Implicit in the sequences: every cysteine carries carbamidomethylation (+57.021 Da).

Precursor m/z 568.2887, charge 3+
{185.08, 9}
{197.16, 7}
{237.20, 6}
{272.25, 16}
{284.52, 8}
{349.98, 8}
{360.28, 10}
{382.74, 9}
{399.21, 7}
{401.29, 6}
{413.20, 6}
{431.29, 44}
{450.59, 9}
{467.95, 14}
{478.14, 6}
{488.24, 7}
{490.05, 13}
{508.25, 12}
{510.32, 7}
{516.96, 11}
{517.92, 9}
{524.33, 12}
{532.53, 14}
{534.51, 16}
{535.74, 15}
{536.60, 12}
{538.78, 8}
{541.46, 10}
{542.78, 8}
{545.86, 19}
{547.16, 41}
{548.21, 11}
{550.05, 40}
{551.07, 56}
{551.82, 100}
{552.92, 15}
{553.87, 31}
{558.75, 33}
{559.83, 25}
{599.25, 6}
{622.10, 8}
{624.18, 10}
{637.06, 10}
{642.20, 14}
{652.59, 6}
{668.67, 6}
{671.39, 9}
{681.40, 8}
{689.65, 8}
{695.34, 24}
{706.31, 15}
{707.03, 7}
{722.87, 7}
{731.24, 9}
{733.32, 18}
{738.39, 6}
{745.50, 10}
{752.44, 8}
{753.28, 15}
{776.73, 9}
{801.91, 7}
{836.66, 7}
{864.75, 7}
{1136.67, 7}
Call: RDFTVNAM[+15.9949]ALHAANR (prob. 0.99)
Modifications: oxidation on M8
Share of listed intensity explained: 16%
Bonds covered: 8 of 14
Residues whose order the peaks leave open: R1-D2, F3-V5, L10-H11, A13-R15
Fragment matches:
360.28 → y3
431.29 → y4
681.40 → y6
752.44 → y7
450.59 → y8(2+)
542.78 → y10(2+)
478.14 → y13(3+)
272.25 → b2
733.32 → b6
637.06 → b11(2+)
413.20 → y4-H2O
401.29 → b3-H2O

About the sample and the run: The origin of the sample is Cutibacterium granulosum DSM 20700. Cleaved with trypsin. Acquisition: CID on Orbitrap Fusion Lumos. Fragment m/z values are accurate only to about 0.5.